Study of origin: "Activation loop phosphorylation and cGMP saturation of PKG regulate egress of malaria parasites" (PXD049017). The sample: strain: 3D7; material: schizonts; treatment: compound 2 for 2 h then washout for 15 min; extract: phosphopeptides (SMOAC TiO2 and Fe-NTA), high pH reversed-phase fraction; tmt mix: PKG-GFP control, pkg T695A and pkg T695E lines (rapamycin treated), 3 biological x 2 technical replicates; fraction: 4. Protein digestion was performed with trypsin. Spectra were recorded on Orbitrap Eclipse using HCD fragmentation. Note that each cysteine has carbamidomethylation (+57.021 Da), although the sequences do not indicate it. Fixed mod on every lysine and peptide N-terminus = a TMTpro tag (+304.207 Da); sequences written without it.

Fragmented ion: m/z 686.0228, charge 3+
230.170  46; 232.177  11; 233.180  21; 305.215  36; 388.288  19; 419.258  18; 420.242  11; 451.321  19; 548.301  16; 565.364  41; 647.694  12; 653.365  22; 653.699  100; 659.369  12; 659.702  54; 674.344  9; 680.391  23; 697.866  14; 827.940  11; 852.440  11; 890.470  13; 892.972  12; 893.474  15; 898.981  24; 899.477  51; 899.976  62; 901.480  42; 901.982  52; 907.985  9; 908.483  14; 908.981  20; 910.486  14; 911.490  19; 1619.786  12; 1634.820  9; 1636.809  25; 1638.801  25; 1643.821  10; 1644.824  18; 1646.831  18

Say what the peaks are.
- y1 +K, 451.321
- y2 +N, 565.364
- y3 +D, 680.391
- y5 +GD, 852.440
- b1 +N, 419.258
- b2 +E, 548.301
- y9-H2O, 1619.786
- b4-H3PO4, 674.344
- p-H3PO4(3+), 653.365
- cleaved tag, 305.215

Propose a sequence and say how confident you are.
NEGS(+79.97)KGDDNK [very high, 99%]

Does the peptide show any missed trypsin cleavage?
No cut occurred after K5, so the count is 1.

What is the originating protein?
AAA family ATPase, putative (PF3D7_0803500, Q8IAN5), residues 287 to 296.

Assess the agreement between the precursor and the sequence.
The theoretical m/z is 686.0225, which gives an error of +0.5 ppm.

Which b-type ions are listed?
b1 and b2.